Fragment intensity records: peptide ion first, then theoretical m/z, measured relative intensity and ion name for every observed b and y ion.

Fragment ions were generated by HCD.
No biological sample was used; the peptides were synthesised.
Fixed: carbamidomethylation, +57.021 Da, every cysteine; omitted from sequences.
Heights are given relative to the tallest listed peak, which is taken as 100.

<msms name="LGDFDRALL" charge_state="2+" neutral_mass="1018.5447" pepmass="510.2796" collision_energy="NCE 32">
<data>
<Peak mz="906.468" ab="100.00" annotation="y8"/>
<Peak mz="888.457" ab="15.00" annotation="b8"/>
<Peak mz="849.446" ab="34.01" annotation="y7"/>
<Peak mz="775.373" ab="21.00" annotation="b7"/>
<Peak mz="734.420" ab="32.01" annotation="y6"/>
<Peak mz="704.336" ab="6.00" annotation="b6"/>
<Peak mz="587.351" ab="14.00" annotation="y5"/>
<Peak mz="472.324" ab="7.00" annotation="y4"/>
<Peak mz="286.140" ab="10.00" annotation="b3"/>
<Peak mz="245.186" ab="4.00" annotation="y2"/>
<Peak mz="171.113" ab="14.00" annotation="b2"/>
<Peak mz="132.102" ab="14.00" annotation="y1"/>
</data>
</msms>

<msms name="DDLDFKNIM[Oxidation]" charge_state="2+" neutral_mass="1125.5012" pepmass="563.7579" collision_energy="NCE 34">
<data>
<Peak mz="961.463" ab="5.00" annotation="b8"/>
<Peak mz="896.455" ab="14.00" annotation="y7"/>
<Peak mz="848.378" ab="13.00" annotation="b7"/>
<Peak mz="783.371" ab="77.98" annotation="y6"/>
<Peak mz="734.336" ab="5.00" annotation="b6"/>
<Peak mz="668.344" ab="73.00" annotation="y5"/>
<Peak mz="606.241" ab="5.00" annotation="b5"/>
<Peak mz="521.275" ab="46.00" annotation="y4"/>
<Peak mz="506.244" ab="4.00" annotation="y8²⁺"/>
<Peak mz="459.172" ab="21.00" annotation="b4"/>
<Peak mz="448.731" ab="2.00" annotation="y7²⁺"/>
<Peak mz="393.180" ab="21.00" annotation="y3"/>
<Peak mz="392.189" ab="3.00" annotation="y6²⁺"/>
<Peak mz="367.671" ab="2.00" annotation="b6²⁺"/>
<Peak mz="344.145" ab="20.00" annotation="b3"/>
<Peak mz="334.675" ab="2.00" annotation="y5²⁺"/>
<Peak mz="279.137" ab="22.00" annotation="y2"/>
<Peak mz="231.061" ab="89.99" annotation="b2"/>
<Peak mz="166.053" ab="100.00" annotation="y1"/>
</data>
</msms>

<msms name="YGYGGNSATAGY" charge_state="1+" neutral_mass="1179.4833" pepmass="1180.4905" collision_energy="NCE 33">
<data>
<Peak mz="999.417" ab="7.55" annotation="b11"/>
<Peak mz="942.395" ab="11.32" annotation="b10"/>
<Peak mz="871.358" ab="15.10" annotation="b9"/>
<Peak mz="797.342" ab="5.66" annotation="y9"/>
<Peak mz="770.310" ab="33.96" annotation="b8"/>
<Peak mz="699.273" ab="58.50" annotation="b7"/>
<Peak mz="612.241" ab="66.02" annotation="b6"/>
<Peak mz="498.198" ab="52.83" annotation="b5"/>
<Peak mz="441.177" ab="45.29" annotation="b4"/>
<Peak mz="411.187" ab="33.96" annotation="y4"/>
<Peak mz="384.155" ab="41.50" annotation="b3"/>
<Peak mz="310.140" ab="28.30" annotation="y3"/>
<Peak mz="239.103" ab="73.58" annotation="y2"/>
<Peak mz="221.092" ab="100.00" annotation="b2"/>
<Peak mz="182.081" ab="32.08" annotation="y1"/>
</data>
</msms>

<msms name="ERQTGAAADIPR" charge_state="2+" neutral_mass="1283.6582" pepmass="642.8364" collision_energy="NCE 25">
<data>
<Peak mz="900.417" ab="33.33" annotation="b9"/>
<Peak mz="642.357" ab="100.00" annotation="y6"/>
<Peak mz="578.315" ab="16.66" annotation="y11²⁺"/>
<Peak mz="385.256" ab="33.33" annotation="y3"/>
</data>
</msms>

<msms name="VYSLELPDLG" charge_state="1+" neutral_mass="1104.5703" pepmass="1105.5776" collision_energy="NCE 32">
<data>
<Peak mz="1030.546" ab="2.00" annotation="b9"/>
<Peak mz="917.461" ab="3.00" annotation="b8"/>
<Peak mz="705.382" ab="11.00" annotation="b6"/>
<Peak mz="592.298" ab="34.01" annotation="b5"/>
<Peak mz="514.287" ab="35.01" annotation="y5"/>
<Peak mz="463.255" ab="11.00" annotation="b4"/>
<Peak mz="401.203" ab="100.00" annotation="y4"/>
<Peak mz="350.171" ab="29.00" annotation="b3"/>
<Peak mz="304.150" ab="5.00" annotation="y3"/>
<Peak mz="263.139" ab="18.99" annotation="b2"/>
<Peak mz="189.123" ab="6.00" annotation="y2"/>
</data>
</msms>

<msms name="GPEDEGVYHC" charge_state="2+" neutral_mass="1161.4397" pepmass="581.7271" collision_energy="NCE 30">
<data>
<Peak mz="1008.373" ab="50.98" annotation="y8"/>
<Peak mz="879.330" ab="75.98" annotation="y7"/>
<Peak mz="764.303" ab="32.01" annotation="y6"/>
<Peak mz="635.261" ab="68.99" annotation="y5"/>
<Peak mz="578.239" ab="10.00" annotation="y4"/>
<Peak mz="553.216" ab="49.00" annotation="y9²⁺"/>
<Peak mz="528.194" ab="8.00" annotation="b5"/>
<Peak mz="479.171" ab="56.98" annotation="y3"/>
<Peak mz="399.151" ab="32.01" annotation="b4"/>
<Peak mz="316.107" ab="100.00" annotation="y2"/>
<Peak mz="284.124" ab="35.01" annotation="b3"/>
<Peak mz="179.048" ab="18.99" annotation="y1"/>
<Peak mz="155.081" ab="81.01" annotation="b2"/>
</data>
</msms>

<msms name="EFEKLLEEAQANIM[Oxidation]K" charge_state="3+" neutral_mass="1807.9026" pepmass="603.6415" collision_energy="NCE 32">
<data>
<Peak mz="1089.546" ab="3.00" annotation="b9"/>
<Peak mz="1018.509" ab="9.00" annotation="b8"/>
<Peak mz="920.451" ab="13.00" annotation="y8"/>
<Peak mz="889.467" ab="7.00" annotation="b7"/>
<Peak mz="791.408" ab="30.00" annotation="y7"/>
<Peak mz="766.903" ab="7.00" annotation="y13²⁺"/>
<Peak mz="760.424" ab="4.00" annotation="b6"/>
<Peak mz="758.388" ab="14.00" annotation="b13²⁺"/>
<Peak mz="720.371" ab="39.99" annotation="y6"/>
<Peak mz="702.382" ab="11.00" annotation="y12²⁺"/>
<Peak mz="647.340" ab="7.00" annotation="b5"/>
<Peak mz="592.312" ab="100.00" annotation="y5"/>
<Peak mz="534.256" ab="2.00" annotation="b4"/>
<Peak mz="521.275" ab="37.99" annotation="y4"/>
<Peak mz="407.232" ab="21.00" annotation="y3"/>
<Peak mz="360.689" ab="6.00" annotation="y6²⁺"/>
<Peak mz="296.660" ab="3.00" annotation="y5²⁺"/>
<Peak mz="294.148" ab="50.00" annotation="y2"/>
<Peak mz="277.118" ab="8.00" annotation="b2"/>
<Peak mz="147.113" ab="14.00" annotation="y1"/>
</data>
</msms>